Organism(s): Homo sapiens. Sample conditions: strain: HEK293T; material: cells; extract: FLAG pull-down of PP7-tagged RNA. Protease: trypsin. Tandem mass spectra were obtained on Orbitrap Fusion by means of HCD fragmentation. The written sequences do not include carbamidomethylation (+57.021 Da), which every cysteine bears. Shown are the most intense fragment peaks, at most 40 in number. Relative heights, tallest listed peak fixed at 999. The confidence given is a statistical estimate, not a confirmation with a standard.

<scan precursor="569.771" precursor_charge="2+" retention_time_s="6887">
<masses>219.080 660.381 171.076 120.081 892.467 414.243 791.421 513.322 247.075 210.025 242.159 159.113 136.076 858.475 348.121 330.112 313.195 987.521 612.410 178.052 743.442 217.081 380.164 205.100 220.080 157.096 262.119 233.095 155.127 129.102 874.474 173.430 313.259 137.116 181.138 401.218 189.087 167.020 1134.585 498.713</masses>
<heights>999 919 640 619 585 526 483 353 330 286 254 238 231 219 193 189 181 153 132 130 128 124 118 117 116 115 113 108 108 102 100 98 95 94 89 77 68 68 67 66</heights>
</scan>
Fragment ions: 155.127 y1 +K[+8.0142], 242.159 y2 +S, 313.195 y3 +A, 414.243 y4 +T, 660.381 y6 +FV, 791.421 y7 +M, 892.467 y8 +T, 247.075 b2 +DM, 348.121 b3 +T, 137.116 y1-H2O, 330.112 b3-H2O, 219.080 a2, 205.100 int(MT-CO), 233.095 int(MT), 380.164 int(TMF), 120.081 F immonium
Likeliest peptide: DMTMFVTASK[+8.0142] 0.99
Mods: a heavy SILAC label on K10
Formula: C42[13C]6H79N9[15N]2O16S2
Monoisotopic mass: 1137.5290 Da
Cleavages seen: 7 of 9
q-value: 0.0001
Protein match: Eukaryotic translation initiation factor 3 subunit I (EIF3I, Q13347)
Position in protein: 199-208
Organism: Homo sapiens
Measured neutral mass: 1137.527 Da
Order not shown by the fragments: D1-M2, F5-V6